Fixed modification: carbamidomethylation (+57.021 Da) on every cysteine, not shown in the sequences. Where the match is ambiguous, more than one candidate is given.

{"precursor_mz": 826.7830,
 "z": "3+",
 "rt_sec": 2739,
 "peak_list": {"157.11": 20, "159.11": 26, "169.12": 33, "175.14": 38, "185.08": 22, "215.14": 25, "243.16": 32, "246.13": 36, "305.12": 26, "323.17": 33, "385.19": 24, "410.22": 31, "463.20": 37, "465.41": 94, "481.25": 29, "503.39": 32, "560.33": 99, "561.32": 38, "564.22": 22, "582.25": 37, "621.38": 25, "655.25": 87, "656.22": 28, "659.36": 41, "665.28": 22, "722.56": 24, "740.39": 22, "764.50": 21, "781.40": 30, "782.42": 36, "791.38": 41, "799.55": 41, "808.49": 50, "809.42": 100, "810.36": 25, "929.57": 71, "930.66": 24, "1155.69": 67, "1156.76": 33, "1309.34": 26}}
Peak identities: 560.33: y15 3+; 465.41: b8 2+ or y8 2+; 929.57: y8; 1155.69: y10; 175.14: y1; 1156.76: y10 isotope; 243.16: b2; 215.14: a2; 621.38: y5; 930.66: y8 isotope; 740.39: y20-H2O 3+ or y20-NH3 3+; 564.22: b10 2+; 157.11: y1-H2O
Best match: LEEAMLNKPTPVPEPPNPHLVR, fairly confident, 90%
Calculated monoisotopic mass: 2477.3101 Da; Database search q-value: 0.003; Precursor neutral mass: 2477.327 Da; Order not fixed by the main ion series: L1-E2, E3-N7, K8-T10, P11-V12, P13-E14, P15-N17, P18-V21

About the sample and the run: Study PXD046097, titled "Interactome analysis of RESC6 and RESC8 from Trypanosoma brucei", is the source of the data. Source organism: Trypanosoma brucei. Conditions of this sample: strain: procyclic form 29-13; material: mitochondrial extract; extract: streptavidin pulldown of biotinylated proteins; genotype: RESC8-TurboID, RESC14 RNAi. Digestion of the proteins employed trypsin. Peptides were fragmented with HCD and the spectra were recorded on Orbitrap Fusion Lumos. Fragments were measured at unit resolution, so match them within 0.5 m/z.